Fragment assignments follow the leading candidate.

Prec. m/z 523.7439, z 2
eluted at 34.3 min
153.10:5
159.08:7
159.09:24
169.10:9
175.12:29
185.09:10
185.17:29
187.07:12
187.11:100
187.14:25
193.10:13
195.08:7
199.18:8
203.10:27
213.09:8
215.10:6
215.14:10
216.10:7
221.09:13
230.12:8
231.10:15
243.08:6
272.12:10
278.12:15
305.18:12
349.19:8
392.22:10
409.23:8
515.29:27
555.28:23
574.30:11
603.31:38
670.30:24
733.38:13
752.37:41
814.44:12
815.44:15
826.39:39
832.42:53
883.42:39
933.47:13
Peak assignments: a2 (193.10) | b2 (221.09) | internal GVD (272.12) | b3 (278.12) | y3 (305.18) | y4 (392.22) | y5 (555.28) | y6 (670.30) | y8 (826.39) | y9 (883.42)
Proposed sequence: YGGVDYSGTK
Estimated confidence: 99%
Modifications: none
Formula: C46H67N11O17
Monoisotopic mass: 1045.4716 Da
Precursor error: +1.5 ppm
Bond coverage: 7 of 9
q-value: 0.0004
Measured neutral mass: 1045.473 Da
Stretches of unproven order: G8-K10

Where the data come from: Sample details: organism: Thalassiosira pseudonana; strain: CCMP1335; material: whole cells; treatment: cobalt added (no zinc); time: log phase; medium: EDTA-buffered trace metal seawater medium. Cleavage enzyme: trypsin. The experiment used Q Exactive as its mass spectrometer.